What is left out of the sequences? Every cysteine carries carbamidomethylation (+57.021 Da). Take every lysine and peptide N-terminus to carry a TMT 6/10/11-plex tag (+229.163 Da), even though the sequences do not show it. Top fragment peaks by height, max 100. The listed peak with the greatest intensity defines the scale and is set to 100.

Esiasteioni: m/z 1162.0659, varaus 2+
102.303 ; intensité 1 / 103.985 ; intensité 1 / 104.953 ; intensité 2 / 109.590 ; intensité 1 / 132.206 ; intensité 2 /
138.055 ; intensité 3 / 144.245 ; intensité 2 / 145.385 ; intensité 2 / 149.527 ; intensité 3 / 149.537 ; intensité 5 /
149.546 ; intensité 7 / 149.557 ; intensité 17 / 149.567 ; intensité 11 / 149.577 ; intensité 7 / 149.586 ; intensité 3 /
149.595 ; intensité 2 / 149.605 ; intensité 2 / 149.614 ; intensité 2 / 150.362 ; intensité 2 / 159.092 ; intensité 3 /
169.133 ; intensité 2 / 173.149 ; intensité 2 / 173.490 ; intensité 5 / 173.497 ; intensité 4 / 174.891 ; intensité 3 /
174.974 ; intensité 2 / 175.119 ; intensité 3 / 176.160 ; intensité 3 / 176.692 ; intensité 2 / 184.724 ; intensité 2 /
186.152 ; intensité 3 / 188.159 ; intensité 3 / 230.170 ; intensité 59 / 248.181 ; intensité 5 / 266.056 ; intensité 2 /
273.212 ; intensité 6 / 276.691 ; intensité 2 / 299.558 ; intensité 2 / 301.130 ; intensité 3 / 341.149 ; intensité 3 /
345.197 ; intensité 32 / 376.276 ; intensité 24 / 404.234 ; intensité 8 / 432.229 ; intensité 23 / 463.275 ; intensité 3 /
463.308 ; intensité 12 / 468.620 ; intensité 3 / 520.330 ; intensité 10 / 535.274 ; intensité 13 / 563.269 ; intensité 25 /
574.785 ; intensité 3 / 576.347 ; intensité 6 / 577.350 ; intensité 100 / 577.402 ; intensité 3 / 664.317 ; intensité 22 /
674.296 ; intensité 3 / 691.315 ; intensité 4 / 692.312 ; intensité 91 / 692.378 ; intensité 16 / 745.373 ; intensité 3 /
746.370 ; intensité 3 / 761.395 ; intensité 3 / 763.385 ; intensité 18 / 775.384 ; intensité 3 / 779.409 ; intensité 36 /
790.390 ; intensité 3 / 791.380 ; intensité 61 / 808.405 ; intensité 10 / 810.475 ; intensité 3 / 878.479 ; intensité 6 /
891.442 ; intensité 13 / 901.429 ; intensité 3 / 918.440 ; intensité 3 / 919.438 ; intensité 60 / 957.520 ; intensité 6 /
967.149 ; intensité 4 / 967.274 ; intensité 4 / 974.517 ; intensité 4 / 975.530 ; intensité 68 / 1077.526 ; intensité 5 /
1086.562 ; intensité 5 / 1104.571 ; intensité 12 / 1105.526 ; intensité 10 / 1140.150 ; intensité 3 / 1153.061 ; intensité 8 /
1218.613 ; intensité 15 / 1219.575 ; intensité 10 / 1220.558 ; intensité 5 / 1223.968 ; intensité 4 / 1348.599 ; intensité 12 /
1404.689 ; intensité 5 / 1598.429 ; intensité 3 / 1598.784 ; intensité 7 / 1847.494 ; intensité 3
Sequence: DSMEVQWNEPVSDGGSK
Probability: 0.99
Modifications: only the fixed ones | Monoisotopic mass: 2322.1204 Da | Matched intensity: 78% | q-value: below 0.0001 | Measured neutral mass: 2322.117 Da
Fragment assignments:
| m/z | ion |
|---|---|
| 376.276 | y1 |
| 463.308 | y2 |
| 520.330 | y3 |
| 577.350 | y4 |
| 692.378 | y5 |
| 779.409 | y6 |
| 878.479 | y7 |
| 975.530 | y8 |
| 1104.571 | y9 |
| 1218.613 | y10 |
| 1404.689 | y11 |
| 345.197 | b1 |
| 432.229 | b2 |
| 563.269 | b3 |
| 692.312 | b4 |
| 791.380 | b5 |
| 919.438 | b6 |
| 1105.526 | b7 |
| 1348.599 | b9 |
| 761.395 | y6-18 |
| 957.520 | y8-18 |
| 1086.562 | y9-18 |
| 674.296 | b4-18 |
| 901.429 | b6-18 |
| 404.234 | a2 |
| 535.274 | a3 |
| 664.317 | a4 |
| 763.385 | a5 |
| 891.442 | a6 |
| 1077.526 | a7 |
| 1153.061 | parent-18^2 |
| 301.130 | int(WN) |
| 159.092 | imm. W |
| 230.170 | intact tag |

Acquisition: organism=Sus scrofa domesticus. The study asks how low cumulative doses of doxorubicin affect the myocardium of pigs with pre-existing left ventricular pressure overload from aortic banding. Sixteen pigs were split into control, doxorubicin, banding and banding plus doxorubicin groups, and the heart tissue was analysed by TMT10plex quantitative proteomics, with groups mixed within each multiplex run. Experimental condition: strain: Large White; material: myocardial tissue. The digesting enzyme was trypsin. The fragmentation method was HCD, and the measurements were made on Orbitrap Fusion.